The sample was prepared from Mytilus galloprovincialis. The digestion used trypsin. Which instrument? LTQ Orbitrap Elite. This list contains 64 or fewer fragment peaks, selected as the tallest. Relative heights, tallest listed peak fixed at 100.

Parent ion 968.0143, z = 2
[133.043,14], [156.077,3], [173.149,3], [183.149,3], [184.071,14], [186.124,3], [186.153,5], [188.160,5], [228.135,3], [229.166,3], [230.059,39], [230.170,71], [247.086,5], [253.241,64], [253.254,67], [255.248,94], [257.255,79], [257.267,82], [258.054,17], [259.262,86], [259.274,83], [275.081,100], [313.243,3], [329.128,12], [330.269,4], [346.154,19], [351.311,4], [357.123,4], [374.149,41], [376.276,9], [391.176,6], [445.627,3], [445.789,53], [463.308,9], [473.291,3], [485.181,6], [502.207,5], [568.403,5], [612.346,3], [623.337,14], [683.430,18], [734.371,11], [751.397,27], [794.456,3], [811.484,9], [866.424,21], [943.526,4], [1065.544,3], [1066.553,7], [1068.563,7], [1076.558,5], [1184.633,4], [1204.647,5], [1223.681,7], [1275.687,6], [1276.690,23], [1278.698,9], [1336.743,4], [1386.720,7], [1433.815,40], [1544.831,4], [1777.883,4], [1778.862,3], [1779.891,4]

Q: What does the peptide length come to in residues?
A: It contains 12 residues.

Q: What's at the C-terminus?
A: Lysine (K).

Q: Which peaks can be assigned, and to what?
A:
b2 275.081
tag ion 230.170
b3 374.149
y8 1433.815
y4 751.397
y5 866.424
a3 346.154
int(PIK(+229.16)D) 683.430
b2-NH3 258.054
a1 133.043
y3 623.337
y4-NH3 734.371
y1 376.276
int(PIK(+229.16)DQ) 811.484
y2 463.308
y6 1223.681
b4-NH3 485.181
b4 502.207
a2 247.086
int(PIK(+229.16)) 568.403
b8 1184.633
b3-NH3 357.123
y6++ 612.346

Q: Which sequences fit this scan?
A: C(+57.02)NVQPIK(+229.16)DQC(+57.02)SK(+229.16) 0.99

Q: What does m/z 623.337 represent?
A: At m/z 623.337 the ion is y3, which denotes the last 3 residues (CSK), charge 1+.

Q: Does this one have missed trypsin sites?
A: The sequence shows 1: after K7.